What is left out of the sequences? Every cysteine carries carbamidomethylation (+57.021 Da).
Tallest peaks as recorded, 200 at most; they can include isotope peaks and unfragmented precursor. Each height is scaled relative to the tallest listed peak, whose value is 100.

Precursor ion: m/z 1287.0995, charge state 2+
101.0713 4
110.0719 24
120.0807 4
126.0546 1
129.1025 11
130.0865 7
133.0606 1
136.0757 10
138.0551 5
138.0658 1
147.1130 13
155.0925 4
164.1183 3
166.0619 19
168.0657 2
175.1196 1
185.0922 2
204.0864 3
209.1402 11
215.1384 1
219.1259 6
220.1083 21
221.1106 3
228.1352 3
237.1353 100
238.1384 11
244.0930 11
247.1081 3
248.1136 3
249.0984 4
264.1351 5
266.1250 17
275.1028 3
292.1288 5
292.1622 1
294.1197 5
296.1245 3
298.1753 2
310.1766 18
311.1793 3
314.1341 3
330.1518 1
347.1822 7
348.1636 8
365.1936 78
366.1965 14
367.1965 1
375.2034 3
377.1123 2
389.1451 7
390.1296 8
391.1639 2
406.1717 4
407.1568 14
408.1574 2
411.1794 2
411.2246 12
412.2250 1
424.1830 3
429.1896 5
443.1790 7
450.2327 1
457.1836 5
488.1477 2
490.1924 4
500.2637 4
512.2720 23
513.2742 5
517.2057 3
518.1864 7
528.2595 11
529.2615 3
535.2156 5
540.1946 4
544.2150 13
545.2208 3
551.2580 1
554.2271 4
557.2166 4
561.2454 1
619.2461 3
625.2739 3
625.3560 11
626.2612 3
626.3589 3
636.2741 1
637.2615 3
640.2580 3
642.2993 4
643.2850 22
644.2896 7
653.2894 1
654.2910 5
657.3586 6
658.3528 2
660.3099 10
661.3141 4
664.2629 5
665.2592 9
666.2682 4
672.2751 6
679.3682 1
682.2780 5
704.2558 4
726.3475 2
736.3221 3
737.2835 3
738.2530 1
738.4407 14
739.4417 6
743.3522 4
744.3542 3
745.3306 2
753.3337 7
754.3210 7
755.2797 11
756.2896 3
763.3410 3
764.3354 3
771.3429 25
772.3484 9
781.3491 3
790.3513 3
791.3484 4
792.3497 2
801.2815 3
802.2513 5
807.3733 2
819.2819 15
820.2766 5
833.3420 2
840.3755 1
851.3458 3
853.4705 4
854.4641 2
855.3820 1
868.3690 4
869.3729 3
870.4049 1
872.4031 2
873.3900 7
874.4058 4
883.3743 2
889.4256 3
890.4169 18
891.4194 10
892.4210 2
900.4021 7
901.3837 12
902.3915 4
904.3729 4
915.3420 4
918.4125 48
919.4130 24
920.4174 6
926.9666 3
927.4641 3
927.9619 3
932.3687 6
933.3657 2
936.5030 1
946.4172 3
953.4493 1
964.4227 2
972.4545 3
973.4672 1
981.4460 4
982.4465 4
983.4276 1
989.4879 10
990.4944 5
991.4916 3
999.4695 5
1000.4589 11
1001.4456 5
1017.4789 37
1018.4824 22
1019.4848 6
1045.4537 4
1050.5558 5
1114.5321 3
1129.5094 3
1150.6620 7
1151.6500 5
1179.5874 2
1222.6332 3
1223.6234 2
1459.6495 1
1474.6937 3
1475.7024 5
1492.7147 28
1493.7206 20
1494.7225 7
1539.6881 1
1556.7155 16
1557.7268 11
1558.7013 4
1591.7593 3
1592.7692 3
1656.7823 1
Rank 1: VHQYDQFVPSEENM(+15.99)DLLTTYK
How sure: firm
Calculated mass: 2572.1792 Da; Precursor mass error: +2.0 ppm; Bonds covered: 16 of 20; Residues whose order the peaks leave open: V1-H2, S10-E12, N13-M14
Fragment annotation: [(101.0713, "Imm-Q"), (110.0719, "Imm-H"), (120.0807, "Imm-F"), (129.1025, "y1-H2O"), (130.0865, "y1-NH3"), (136.0757, "Imm-Y"), (147.1130, "y1"), (185.0922, "internal-PS"), (209.1402, "a2"), (215.1384, "internal-LT"), (219.1259, "b2-H2O"), (237.1353, "b2"), (238.1384, "b2 iso1"), (244.0930, "internal-DQ"), (264.1351, "internal-QY-CO"), (266.1250, "internal-HQ"), (292.1288, "internal-QY"), (296.1245, "internal-PSE-H2O"), (310.1766, "y2"), (311.1793, "y2 iso1"), (314.1341, "internal-PSE"), (347.1822, "b3-H2O"), (348.1636, "b3-NH3"), (365.1936, "b3"), (366.1965, "b3 iso1"), (367.1965, "b3 iso2"), (375.2034, "internal-QFV"), (377.1123, "internal-NM(+15.99)D"), (391.1639, "internal-DQF"), (407.1568, "internal-QYD"), (408.1574, "internal-QYD iso1"), (411.2246, "y3"), (412.2250, "y3 iso1"), (429.1896, "internal-HQY"), (443.1790, "internal-PSEE"), (500.2637, "a4"), (512.2720, "y4"), (513.2742, "y4 iso1"), (528.2595, "b4"), (529.2615, "b4 iso1"), (535.2156, "internal-QYDQ"), (544.2150, "internal-HQYD"), (545.2208, "internal-HQYD iso1"), (554.2271, "internal-YDQF"), (625.2739, "b5-H2O"), (625.3560, "y5"), (626.2612, "b5-NH3"), (626.3589, "y5 iso1"), (643.2850, "b5"), (644.2896, "b5 iso1"), (704.2558, "internal-PSEENM(+15.99)"), (738.4407, "y6"), (739.4417, "y6 iso1"), (743.3522, "a6"), (744.3542, "a6 iso1"), (753.3337, "b6-H2O"), (754.3210, "b6-NH3"), (771.3429, "b6"), (772.3484, "b6 iso1"), (853.4705, "y7"), (890.4169, "a7"), (891.4194, "a7 iso1"), (892.4210, "a7 iso2"), (900.4021, "b7-H2O"), (901.3837, "b7-NH3"), (902.3915, "b7-NH3 iso1"), (918.4125, "b7"), (919.4130, "b7 iso1"), (920.4174, "b7 iso2"), (936.5030, "y8-CH4SO"), (989.4879, "a8"), (990.4944, "a8 iso1"), (991.4916, "a8 iso2"), (999.4695, "b8-H2O"), (1000.4589, "b8-NH3"), (1017.4789, "b8"), (1018.4824, "b8 iso1"), (1019.4848, "b8 iso2"), (1114.5321, "b9"), (1179.5874, "y10-CH4SO"), (1459.6495, "b12"), (1492.7147, "y13-CH4SO"), (1493.7206, "y13-CH4SO iso1"), (1494.7225, "y13-CH4SO iso2"), (1539.6881, "y13-NH3"), (1556.7155, "y13"), (1557.7268, "y13 iso1")]

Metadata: The sample derives from Homo sapiens. Experimental condition: material: ejaculated spermatozoa. Proteolysis: trypsin. For these spectra the fragmentation method was HCD.